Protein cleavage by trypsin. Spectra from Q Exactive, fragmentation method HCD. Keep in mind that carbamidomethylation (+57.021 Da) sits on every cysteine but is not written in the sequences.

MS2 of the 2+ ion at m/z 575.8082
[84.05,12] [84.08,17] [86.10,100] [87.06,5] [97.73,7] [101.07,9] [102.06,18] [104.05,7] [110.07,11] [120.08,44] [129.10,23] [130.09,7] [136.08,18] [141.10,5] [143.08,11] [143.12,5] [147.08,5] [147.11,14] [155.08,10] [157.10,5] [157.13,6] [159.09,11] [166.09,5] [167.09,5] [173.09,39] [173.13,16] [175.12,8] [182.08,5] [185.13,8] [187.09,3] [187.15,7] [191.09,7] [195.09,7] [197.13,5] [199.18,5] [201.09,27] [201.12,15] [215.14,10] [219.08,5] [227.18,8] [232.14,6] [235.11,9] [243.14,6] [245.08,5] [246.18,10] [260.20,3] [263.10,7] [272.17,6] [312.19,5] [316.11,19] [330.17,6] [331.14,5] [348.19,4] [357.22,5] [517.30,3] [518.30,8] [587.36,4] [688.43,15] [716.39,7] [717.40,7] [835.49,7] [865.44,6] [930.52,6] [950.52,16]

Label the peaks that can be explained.
y1 147.11
y2 246.18
y6 688.43
y7 835.49
y8 950.52
b2 201.09
b3 316.11
y1-H2O 129.10
y1-NH3 130.09
y3-H2O 357.22
a2 173.09
int(LS-CO) 173.13
int(LS) 201.12
int(LE-CO) 215.14
int(DF-CO) 235.11
int(LE) 243.14
int(ED) 245.08
int(DF) 263.10
int(SLE) 330.17
int(FLS) 348.19
imm E-H2O 84.05
imm K-NH3 84.08
imm L/I 86.10
imm E 102.06
imm F 120.08

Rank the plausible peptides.
AEDFLSLEVK, very strong, 99%

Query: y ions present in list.
y1, y2, y6, y7 and y8.

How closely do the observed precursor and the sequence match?
The theoretical value, m/z 575.8032, yields a relative error of +8.8 ppm.